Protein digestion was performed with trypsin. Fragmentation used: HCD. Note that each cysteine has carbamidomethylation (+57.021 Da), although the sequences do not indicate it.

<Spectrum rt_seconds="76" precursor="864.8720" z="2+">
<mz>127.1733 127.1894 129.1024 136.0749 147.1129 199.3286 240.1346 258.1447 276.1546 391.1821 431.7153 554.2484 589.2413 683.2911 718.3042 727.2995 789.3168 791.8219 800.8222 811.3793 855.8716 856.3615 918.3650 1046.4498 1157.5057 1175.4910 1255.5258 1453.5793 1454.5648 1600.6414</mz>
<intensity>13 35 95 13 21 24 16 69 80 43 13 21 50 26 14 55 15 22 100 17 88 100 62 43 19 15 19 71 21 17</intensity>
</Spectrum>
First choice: KGCQDEAEKEYDEK
Assignment confidence: 99%
Theoretical neutral mass: 1727.7308 Da
Precursor error: -0.8 ppm
Matched intensity: 90%
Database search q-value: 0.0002
Precursor neutral mass: 1727.729 Da
Peak labels:
y1-H2O: 129.10
Y immonium: 136.07
y1: 147.11
y2-H2O: 258.14
y2: 276.15
y3: 391.18
y4: 554.25
b5: 589.24
y5: 683.29
b12-H2O²⁺: 718.30
b12²⁺: 727.30
b7: 789.32
b13²⁺: 791.82
y13²⁺: 800.82
y6: 811.38
parent-H2O²⁺: 855.87
parent-NH3²⁺: 856.36
b8: 918.37
b9: 1046.45
b10-H2O: 1157.51
b10: 1175.49
y10: 1255.53
b12: 1453.58
y13: 1600.64